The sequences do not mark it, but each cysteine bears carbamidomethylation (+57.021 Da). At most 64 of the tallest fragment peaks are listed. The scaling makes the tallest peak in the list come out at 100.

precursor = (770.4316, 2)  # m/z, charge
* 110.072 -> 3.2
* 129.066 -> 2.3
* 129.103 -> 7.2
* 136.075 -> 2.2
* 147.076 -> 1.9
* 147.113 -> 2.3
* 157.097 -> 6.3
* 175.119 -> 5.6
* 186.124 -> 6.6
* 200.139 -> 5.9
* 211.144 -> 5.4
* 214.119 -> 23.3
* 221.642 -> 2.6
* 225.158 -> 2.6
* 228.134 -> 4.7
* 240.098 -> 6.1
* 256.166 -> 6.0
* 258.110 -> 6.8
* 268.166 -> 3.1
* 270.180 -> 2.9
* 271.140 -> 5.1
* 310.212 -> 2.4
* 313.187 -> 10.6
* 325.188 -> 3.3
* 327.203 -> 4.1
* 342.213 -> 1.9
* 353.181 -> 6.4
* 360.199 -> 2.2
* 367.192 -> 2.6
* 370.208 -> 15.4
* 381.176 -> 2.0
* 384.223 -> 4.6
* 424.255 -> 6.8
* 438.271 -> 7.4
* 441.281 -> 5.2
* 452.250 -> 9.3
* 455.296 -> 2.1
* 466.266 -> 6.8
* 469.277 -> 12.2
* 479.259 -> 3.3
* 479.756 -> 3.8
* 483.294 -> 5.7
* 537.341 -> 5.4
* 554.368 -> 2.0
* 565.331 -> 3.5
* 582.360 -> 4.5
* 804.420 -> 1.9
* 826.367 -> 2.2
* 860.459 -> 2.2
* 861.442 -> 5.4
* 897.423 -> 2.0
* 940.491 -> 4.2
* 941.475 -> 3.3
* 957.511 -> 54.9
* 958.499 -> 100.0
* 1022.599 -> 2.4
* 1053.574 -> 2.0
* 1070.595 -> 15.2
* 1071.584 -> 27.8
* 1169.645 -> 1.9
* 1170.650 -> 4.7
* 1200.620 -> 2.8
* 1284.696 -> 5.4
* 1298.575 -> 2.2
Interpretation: GVVNVLPGSGSLVGQ[Deamidated]R
Posterior probability: 99%
Close rivals: n/a
Elemental formula: C66H114N20O22
Monoisotopic mass: 1538.8417 Da
Error: +4.5 ppm
Share of listed intensity explained: 64%
Bonds covered: 8 of 15
Protein: Cytosolic 10-formyltetrahydrofolate dehydrogenase (ALDH1L1, O75891)
Position in protein: 621-636
Taxon: Homo sapiens
Matched peaks: 129.103 a2+, 157.097 b2+, 175.119 y1+, 186.124 VN-CO internal, 211.144 LP internal, 214.119 VN internal, 256.166 b3+, 268.166 LPG internal, 270.180 LVG internal, 310.212 VLP internal, 313.187 VVN internal, 327.203 NVL internal, 342.213 a4+, 353.181 b4-NH3+, 370.208 b4+, 424.255 NVLP internal, 441.281 a5+, 452.250 b5-NH3+, 469.277 b5+, 479.756 y10++, 554.368 a6+, 565.331 b6-NH3+, 582.360 b6+, 804.420 y8+, 861.442 y9+, 940.491 y10-H2O+, 941.475 y10-NH3+, 958.499 y10+, 1053.574 y11-H2O+, 1071.584 y11+, 1170.650 y12+, 1284.696 y13+

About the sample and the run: The sample under study is from Homo sapiens. The sample: material: liver tissue; method: LC-MS/MS, Q Exactive HF. The enzyme used for digestion was trypsin. MS2 fragmentation method: HCD.